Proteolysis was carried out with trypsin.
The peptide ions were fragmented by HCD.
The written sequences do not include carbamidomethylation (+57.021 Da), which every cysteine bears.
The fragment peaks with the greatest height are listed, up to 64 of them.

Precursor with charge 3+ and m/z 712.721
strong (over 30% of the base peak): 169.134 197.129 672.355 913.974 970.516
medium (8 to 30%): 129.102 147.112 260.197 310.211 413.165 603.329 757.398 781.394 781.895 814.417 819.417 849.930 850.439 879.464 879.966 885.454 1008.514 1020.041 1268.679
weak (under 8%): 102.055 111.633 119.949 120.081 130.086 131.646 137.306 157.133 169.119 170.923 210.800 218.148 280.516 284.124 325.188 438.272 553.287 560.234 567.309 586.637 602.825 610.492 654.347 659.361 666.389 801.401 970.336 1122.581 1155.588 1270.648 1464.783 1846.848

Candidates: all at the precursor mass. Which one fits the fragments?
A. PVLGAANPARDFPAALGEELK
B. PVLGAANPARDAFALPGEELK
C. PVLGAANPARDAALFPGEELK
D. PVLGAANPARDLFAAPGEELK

Select C (PVLGAANPARDAALFPGEELK).

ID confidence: high, 99%
Explained peaks:
102.055	immonium E
120.081	immonium F
129.102	y1-18
130.086	y1-17
147.112	y1
169.134	a2
197.129	b2
260.197	y2
284.124	PGE internal
310.211	b3
413.165	PGEE internal
438.272	b5
567.309	b12^2+
602.825	b13^2+
654.347	y6-18
659.361	b14^2+
672.355	y6
757.398	y14^2+
801.401	y7-18
814.417	y15^2+
819.417	y7
849.930	y16^2+
850.439	y16^2+ M+1
885.454	y17^2+
913.974	y18^2+
970.516	y19^2+
1020.041	y20^2+
1464.783	b15